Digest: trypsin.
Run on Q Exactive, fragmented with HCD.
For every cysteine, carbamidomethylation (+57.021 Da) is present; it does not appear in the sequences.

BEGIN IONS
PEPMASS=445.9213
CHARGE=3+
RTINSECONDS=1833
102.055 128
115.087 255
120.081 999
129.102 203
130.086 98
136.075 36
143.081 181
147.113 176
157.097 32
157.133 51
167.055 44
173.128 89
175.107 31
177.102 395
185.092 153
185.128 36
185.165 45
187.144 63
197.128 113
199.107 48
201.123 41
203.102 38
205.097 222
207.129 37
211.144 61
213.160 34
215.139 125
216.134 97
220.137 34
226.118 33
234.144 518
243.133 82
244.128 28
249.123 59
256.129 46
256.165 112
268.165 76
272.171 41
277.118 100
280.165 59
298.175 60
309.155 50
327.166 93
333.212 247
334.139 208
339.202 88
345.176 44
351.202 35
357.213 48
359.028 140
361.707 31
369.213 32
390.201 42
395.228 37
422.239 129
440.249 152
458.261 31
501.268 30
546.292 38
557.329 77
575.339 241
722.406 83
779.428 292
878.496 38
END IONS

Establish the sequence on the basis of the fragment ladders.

The precursor sits at m/z 445.9213 with charge 3+, so the neutral mass is 1334.742 Da.

Here is the y series, read from the C-terminus and starting from water plus a proton (19.018):
y1 147.113: +128.095 = K
y2 234.144: +87.031 = S
y3 333.212: +99.068 = V
y5 575.339: +242.127 = possibly E + L/I, or K + N (order not shown)
y6 722.406: +147.067 = F
y7 779.428: +57.022 = G
y8 878.496: +99.068 = V
Gap between the last y ion and the whole peptide (MH+): 457.25 = a stretch that the mass alone does not identify

b series, N-terminal end first, starting from the mass of a proton (1.007):
b2 143.081: +142.074 = a gap consistent with A + A
b3 256.165: +113.084 = L/I
b4 357.213: +101.048 = T
b5 458.261: +101.048 = T
b6 557.329: +99.068 = V

Result: (142.074 Da)LTTVGF(242.127 Da)VSK, incomplete where a mass is shown. Mass does not tell L from I, so L stands for either.

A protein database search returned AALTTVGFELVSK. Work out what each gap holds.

142.074 = AA (calculated 142.074)
242.127 = EL (calculated 242.127)
Its calculated mass is 1334.745 Da, and the precursor gives 1334.742.

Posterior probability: 0.99
Interpreted peaks: y_1 = 147.11, y_2 = 234.14, y_3 = 333.21, y_5 = 575.34, y_6 = 722.41, y_6^2 = 361.71, y_7 = 779.43, y_8 = 878.50, y_12^3 = 422.24, b_2 = 143.08, b_3 = 256.17, b_4 = 357.21, b_5 = 458.26, b_6 = 557.33, y_1-H2O = 129.10, y_1-NH3 = 130.09, y_2-H2O = 216.13, y_4-NH3^2 = 215.14, b_4-H2O = 339.20, a_2 = 115.09, p-NH3^3 = 440.25, int(VG) = 157.10, int(AL-CO) = 157.13, int(TV-CO) = 173.13, int(TT-CO) = 175.11, int(GF-CO) = 177.10, int(TT-H2O) = 185.09, int(AL) = 185.13, int(LV-CO) = 185.17, int(TV) = 201.12, int(TT) = 203.10, int(GF) = 205.10, int(LV) = 213.16, int(EL) = 243.13, int(FE-CO) = 249.12, int(FE) = 277.12, int(GFE) = 334.14, int(FEL) = 390.20, imm. E = 102.06, imm. F = 120.08